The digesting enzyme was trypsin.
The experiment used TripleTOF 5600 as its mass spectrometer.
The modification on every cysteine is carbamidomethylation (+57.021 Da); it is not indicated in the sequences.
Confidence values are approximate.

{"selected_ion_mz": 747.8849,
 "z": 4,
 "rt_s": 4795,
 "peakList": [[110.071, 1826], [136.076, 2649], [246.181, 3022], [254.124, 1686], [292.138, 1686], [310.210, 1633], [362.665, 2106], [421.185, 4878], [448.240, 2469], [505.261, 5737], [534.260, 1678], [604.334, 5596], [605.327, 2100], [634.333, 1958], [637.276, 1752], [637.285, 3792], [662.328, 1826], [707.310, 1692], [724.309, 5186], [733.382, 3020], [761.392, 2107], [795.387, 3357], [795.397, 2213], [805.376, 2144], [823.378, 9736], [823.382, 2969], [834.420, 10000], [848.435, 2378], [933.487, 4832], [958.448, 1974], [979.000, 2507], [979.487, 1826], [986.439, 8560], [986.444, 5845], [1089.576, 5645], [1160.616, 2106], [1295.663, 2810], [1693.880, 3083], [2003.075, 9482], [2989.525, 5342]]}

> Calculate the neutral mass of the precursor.
2987.510 Da; that is (m/z − 1.00728) times 4.

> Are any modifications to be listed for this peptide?
Negative.

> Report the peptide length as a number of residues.
The peptide has 28 residues.

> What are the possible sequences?
NRHNDSVYPLVPGHEIAGVVTEVGSDVK
Confidence: 0.99

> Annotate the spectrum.
110.071,Imm-H
136.076,Imm-Y
246.181,y2
254.124,b2-NH3
292.138,int(PGH)
362.665,b6 2+
421.185,int(PGHE)
448.240,y4
505.261,y5
604.334,y6
637.276,b5
724.309,b6
733.382,y7
761.392,y15-H2O 2+
795.387,a7
805.376,b7-H2O
823.382,b7
834.420,y8
933.487,y9
958.448,a8
979.000,b18 2+
986.444,b8
1089.576,y11
1160.616,y12
1295.663,b11
1693.880,y17
2003.075,y20

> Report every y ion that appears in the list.
y2, y4, y5, y6, y7, y8, y9, y11, y12, y17 and y20.

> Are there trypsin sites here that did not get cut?
The sequence shows 1: after R2.

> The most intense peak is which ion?
m/z 834.420, ion y8, the last 8 residues (TEVGSDVK), charge 1+.

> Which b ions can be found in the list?
b5, b6, b7, b8, b11 and b18.